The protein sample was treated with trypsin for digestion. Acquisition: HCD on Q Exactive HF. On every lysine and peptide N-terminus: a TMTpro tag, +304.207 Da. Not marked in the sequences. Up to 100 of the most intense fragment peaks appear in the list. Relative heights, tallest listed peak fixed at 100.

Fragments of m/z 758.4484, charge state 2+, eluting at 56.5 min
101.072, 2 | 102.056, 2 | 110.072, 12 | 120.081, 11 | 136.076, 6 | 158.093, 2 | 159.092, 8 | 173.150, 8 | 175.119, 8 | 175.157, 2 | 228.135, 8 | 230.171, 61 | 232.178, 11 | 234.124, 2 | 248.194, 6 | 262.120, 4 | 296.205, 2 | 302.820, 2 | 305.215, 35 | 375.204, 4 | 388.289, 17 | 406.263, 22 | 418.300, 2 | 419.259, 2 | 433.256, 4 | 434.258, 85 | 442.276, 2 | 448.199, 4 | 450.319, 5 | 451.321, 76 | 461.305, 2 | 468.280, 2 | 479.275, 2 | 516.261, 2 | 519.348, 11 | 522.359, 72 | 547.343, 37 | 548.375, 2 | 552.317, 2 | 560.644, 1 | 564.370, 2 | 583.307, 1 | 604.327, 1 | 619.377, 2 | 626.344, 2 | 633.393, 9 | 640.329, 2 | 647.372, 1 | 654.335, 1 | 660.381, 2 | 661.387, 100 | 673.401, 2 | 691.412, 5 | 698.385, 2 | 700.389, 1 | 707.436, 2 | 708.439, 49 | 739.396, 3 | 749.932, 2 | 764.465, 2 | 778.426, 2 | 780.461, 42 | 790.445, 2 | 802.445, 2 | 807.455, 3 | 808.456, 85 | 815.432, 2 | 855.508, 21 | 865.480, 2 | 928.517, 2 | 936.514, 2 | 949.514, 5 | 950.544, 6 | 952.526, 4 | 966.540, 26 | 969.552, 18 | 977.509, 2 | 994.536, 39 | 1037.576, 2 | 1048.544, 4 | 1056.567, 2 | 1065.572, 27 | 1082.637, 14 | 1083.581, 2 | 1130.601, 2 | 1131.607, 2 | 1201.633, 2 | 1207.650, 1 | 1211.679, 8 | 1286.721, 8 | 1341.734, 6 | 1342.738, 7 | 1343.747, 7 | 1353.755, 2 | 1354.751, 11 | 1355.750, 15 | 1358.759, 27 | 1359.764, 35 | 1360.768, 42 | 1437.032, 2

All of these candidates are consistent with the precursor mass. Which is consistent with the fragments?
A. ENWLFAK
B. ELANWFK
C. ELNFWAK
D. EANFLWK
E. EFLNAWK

Which one? C, ELNFWAK. Matched ions (b and y): 6 for A, 6 for B, 12 for C, 4 for D and 7 for E.

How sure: secure
Marked peaks: 102.056 E immonium; 120.081 F immonium; 159.092 W immonium; 228.135 LN internal; 234.124 NF-CO internal; 262.120 NF internal; 305.215 whole tag; 375.204 LNF internal; 406.263 a1; 434.258 b1; 448.199 NFW internal; 451.321 y1; 519.348 a2; 522.359 y2; 547.343 b2; 633.393 a3; 661.387 b3; 691.412 y3-NH3; 708.439 y3; 749.932 p-NH3++; 780.461 a4; 790.445 b4-H2O; 808.456 b4; 855.508 y4; 952.526 y5-NH3; 966.540 a5; 969.552 y5; 977.509 b5-NH3; 994.536 b5; 1037.576 a6; 1048.544 b6-NH3; 1065.572 b6; 1082.637 y6